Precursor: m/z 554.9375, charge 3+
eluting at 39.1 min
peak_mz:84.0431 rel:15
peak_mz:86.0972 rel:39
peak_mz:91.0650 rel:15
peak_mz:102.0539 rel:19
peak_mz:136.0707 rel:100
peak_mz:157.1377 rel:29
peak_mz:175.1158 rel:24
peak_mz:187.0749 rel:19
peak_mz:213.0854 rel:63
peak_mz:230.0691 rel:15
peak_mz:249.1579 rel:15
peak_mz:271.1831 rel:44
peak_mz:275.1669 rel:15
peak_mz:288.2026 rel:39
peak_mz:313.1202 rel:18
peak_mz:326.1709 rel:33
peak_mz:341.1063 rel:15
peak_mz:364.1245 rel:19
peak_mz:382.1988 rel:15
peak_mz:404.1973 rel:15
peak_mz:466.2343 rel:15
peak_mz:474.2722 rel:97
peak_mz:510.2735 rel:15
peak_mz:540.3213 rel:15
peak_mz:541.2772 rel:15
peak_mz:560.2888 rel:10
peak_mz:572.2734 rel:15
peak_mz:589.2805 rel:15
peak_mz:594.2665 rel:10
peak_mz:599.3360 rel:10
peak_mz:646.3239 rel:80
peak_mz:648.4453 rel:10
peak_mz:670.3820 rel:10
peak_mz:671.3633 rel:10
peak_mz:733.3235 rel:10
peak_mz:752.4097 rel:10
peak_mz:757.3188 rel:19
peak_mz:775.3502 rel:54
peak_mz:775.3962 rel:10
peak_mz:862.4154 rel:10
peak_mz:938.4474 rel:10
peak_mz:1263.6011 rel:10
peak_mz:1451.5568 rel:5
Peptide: ALSQPDLYEGDGELR [0.99]
Modifications: none
Chemical formula: C71H111N19O27
Mass error: +0.6 ppm
Matched intensity: 63%
Order taken from the database: A1-Q4, P5-L7, G12-E13
Fragment annotation:
peak_mz:84.0431 rel:15 id:immonium E-H2O
peak_mz:86.0972 rel:39 id:immonium L/I
peak_mz:91.0650 rel:15 id:?
peak_mz:102.0539 rel:19 id:immonium E
peak_mz:136.0707 rel:100 id:?
peak_mz:157.1377 rel:29 id:a_2
peak_mz:175.1158 rel:24 id:y_1
peak_mz:187.0749 rel:19 id:int EG
peak_mz:213.0854 rel:63 id:int PD
peak_mz:230.0691 rel:15 id:?
peak_mz:249.1579 rel:15 id:?
peak_mz:271.1831 rel:44 id:y_2-NH3
peak_mz:275.1669 rel:15 id:?
peak_mz:288.2026 rel:39 id:y_2
peak_mz:313.1202 rel:18 id:?
peak_mz:326.1709 rel:33 id:int PDL
peak_mz:341.1063 rel:15 id:?
peak_mz:364.1245 rel:19 id:?
peak_mz:382.1988 rel:15 id:b_4-H2O
peak_mz:404.1973 rel:15 id:?
peak_mz:466.2343 rel:15 id:?
peak_mz:474.2722 rel:97 id:y_4
peak_mz:510.2735 rel:15 id:?
peak_mz:540.3213 rel:15 id:?
peak_mz:541.2772 rel:15 id:?
peak_mz:560.2888 rel:10 id:?
peak_mz:572.2734 rel:15 id:y_5-NH3
peak_mz:589.2805 rel:15 id:y_5
peak_mz:594.2665 rel:10 id:b_6-H2O
peak_mz:599.3360 rel:10 id:?
peak_mz:646.3239 rel:80 id:y_6
peak_mz:648.4453 rel:10 id:?
peak_mz:670.3820 rel:10 id:?
peak_mz:671.3633 rel:10 id:?
peak_mz:733.3235 rel:10 id:?
peak_mz:752.4097 rel:10 id:?
peak_mz:757.3188 rel:19 id:y_7-H2O
peak_mz:775.3502 rel:54 id:y_7
peak_mz:775.3962 rel:10 id:?
peak_mz:862.4154 rel:10 id:?
peak_mz:938.4474 rel:10 id:y_8
peak_mz:1263.6011 rel:10 id:y_11
peak_mz:1451.5568 rel:5 id:?

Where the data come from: Protein cleavage by trypsin.